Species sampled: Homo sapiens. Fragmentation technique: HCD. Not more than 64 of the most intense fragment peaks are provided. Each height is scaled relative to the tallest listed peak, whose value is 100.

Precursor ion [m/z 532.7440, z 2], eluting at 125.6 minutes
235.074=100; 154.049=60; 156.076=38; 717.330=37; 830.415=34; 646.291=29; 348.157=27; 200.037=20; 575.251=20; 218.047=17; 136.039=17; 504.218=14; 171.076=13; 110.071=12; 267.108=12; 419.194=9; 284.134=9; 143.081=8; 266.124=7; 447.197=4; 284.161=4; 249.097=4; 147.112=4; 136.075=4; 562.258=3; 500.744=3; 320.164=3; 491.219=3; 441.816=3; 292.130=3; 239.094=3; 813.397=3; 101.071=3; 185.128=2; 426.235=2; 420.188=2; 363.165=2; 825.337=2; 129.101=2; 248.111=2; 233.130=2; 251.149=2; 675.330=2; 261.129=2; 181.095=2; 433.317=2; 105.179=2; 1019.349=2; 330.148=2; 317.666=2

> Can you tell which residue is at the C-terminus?
Histidine, written H.

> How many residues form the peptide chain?
10 residues in total.

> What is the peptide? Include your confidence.
SM(ox)IAAAGYQH - 99%

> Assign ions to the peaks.
immonium Q at 101.071, immonium H at 110.071, immonium Y at 136.075, internal-AA at 143.081, y1 at 156.076, b2-64 at 171.076, internal-IA at 185.128, b2 at 235.074, y2-18 at 266.124, y2-17 at 267.108, y2 at 284.134, b3-64 at 284.161, internal-YQ at 292.130, a3 at 320.164, b3-18 at 330.148, b3 at 348.157, internal-AAGY at 363.165, b4 at 419.194, internal-AGYQ at 420.188, b5-64 at 426.235, y3 at 447.197, prec-64^2 at 500.744, y4 at 504.218, y5 at 575.251, y6 at 646.291, y7 at 717.330, y8 at 830.415

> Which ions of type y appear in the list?
y1, y2, y3, y4, y5, y6, y7 and y8.